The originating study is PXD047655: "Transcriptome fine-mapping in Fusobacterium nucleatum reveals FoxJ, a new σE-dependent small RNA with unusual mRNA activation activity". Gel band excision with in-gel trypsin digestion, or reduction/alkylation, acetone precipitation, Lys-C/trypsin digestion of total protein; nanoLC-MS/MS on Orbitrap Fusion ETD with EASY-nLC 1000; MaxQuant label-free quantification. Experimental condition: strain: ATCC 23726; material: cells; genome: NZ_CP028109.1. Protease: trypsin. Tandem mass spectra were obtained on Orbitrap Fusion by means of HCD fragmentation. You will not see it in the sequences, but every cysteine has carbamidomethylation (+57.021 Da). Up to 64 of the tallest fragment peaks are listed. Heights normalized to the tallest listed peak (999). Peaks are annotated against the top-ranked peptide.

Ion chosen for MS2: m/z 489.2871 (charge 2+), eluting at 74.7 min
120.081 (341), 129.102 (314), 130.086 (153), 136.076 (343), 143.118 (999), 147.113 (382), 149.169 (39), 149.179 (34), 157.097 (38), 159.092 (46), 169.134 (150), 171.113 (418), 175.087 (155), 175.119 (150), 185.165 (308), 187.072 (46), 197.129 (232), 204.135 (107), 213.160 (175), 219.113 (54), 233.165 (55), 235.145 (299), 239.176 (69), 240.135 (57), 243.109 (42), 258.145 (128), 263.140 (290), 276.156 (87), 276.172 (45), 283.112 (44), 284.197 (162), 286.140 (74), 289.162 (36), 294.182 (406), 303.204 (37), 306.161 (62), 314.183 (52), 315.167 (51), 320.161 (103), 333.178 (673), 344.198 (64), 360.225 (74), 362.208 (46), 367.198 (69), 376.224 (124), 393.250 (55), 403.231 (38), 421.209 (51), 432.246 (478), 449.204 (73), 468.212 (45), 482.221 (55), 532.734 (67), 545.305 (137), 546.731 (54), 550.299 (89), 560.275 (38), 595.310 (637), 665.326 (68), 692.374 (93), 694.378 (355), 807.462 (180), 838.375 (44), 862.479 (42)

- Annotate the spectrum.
    129.102 y1-H2O
  130.086 y1-NH3
  136.076 immonium Y
  143.118 a2
  147.113 y1
  157.097 int(VG)
  171.113 b2
  185.165 int(LV-CO)
  187.072 int(GE)
  213.160 int(LV)
  235.145 int(VY-CO)
  258.145 y2-H2O
  263.140 int(VY)
  276.156 y2
  284.197 b3
  286.140 int(VGE)
  315.167 y3-H2O
  320.161 int(YVG)
  333.178 y3
  362.208 int(VYV)
  376.224 int(LVY)
  432.246 y4
  449.204 int(YVGE)
  595.310 y5
  694.378 y6
  807.462 y7

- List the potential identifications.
  GLLVYVGEK
Match probability: 99%